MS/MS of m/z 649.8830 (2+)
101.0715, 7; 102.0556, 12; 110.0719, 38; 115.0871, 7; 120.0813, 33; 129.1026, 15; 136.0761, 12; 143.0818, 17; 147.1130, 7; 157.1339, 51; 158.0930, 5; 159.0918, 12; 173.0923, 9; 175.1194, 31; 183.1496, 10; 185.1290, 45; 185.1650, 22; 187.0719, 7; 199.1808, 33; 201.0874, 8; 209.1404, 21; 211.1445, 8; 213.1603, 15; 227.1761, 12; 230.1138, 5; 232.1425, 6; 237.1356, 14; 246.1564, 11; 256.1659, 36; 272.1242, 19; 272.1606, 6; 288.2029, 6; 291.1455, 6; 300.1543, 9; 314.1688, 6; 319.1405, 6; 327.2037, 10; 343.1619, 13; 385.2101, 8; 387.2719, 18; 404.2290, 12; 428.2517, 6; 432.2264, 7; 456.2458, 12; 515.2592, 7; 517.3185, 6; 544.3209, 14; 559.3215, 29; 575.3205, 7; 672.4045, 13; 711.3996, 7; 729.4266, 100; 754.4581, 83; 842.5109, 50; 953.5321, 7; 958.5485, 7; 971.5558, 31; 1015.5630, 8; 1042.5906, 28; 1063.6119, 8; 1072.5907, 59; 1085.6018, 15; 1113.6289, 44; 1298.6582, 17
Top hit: LLGGGFPIGAIAGR
Probability: 0.98
Other candidates: none
Mods: none
Elemental formula: C60H99N17O15
Monoisotopic mass: 1297.7507 Da
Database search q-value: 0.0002
From protein: Linear gramicidin synthase subunit B (lgrB1, A0ABY3YSQ8)
Protein positions: 356-369
Observed mass: 1297.751 Da
Order taken from the database: G5-F6, P7-I8, G9-A12
Peak annotations:
120.0813	immonium F
158.0930	y1-NH3
175.1194	y1
199.1808	a2
227.1761	b2
232.1425	y2
319.1405	internal GGGF
544.3209	y6
754.4581	y8
958.5485	y10
1015.5630	y11
1072.5907	y12
Further peaks fit a co-eluting peptide: AIAAELGLGDVLR [z=2] - b2 185.1290, b3 256.1659, y2 288.2029, b4 327.2037, y3 387.2719, b5 456.2458, y5 559.3215, y6 672.4045, y7 729.4266, y8 842.5109, y9 971.5558, y10 1042.5906, y11 1113.6289

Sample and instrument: The sample was sourced from Streptomyces rimosus subsp. rimosus. Conditions of this sample: material: cells. The enzyme used for digestion was trypsin. Spectra from Q Exactive HF. Peaks come from MaxQuant's processed lists, in which most multiply charged fragments are given as 1+.